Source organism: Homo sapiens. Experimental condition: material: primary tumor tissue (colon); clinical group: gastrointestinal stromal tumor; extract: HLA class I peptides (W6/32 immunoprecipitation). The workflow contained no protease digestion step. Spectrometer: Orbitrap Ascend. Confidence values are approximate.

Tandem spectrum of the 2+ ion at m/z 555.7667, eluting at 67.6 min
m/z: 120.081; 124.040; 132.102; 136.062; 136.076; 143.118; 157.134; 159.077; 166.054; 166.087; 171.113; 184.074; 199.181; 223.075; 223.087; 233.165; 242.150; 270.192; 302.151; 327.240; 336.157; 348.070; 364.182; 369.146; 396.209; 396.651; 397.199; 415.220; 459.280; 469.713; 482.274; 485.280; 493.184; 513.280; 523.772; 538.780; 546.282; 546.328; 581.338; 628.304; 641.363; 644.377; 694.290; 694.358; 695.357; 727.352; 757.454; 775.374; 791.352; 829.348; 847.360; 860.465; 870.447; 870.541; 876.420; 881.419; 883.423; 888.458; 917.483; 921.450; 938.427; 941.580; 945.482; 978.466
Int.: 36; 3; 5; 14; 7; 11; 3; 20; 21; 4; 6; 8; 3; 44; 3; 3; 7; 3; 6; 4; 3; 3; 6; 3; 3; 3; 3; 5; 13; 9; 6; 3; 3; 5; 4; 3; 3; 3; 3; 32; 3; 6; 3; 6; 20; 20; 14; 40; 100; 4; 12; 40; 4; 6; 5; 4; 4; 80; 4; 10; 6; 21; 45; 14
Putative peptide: RLNEDFLGM(+15.99)
ID confidence: very strong
Also possible: none found
Mods: oxidation on M9 | Chemical formula: C47H75N13O16S | Theoretical neutral mass: 1109.5175 Da | Precursor error: +1.2 ppm | Share of listed intensity explained: 48% | Backbone bonds with an ion: 6 of 8 | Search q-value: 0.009 | Observed mass: 1109.519 Da
Assignments:
- 120.08: immonium F
- 159.08: y2-CH4SO
- 166.05: y1
- 223.08: y2
- 270.19: b2
- 336.16: y3
- 485.28: a4
- 513.28: b4
- 628.30: b5
- 775.37: b6
- 860.47: a7
- 870.45: b7-H2O
- 888.46: b7
- 917.48: a8
- 945.48: b8
Probably mixed in: AVALINAAIQK, 2+, precursor 556.35. Ions: b2 171.11, b3 242.15, y6 644.38, y7 757.45, y8 870.54, y9 941.58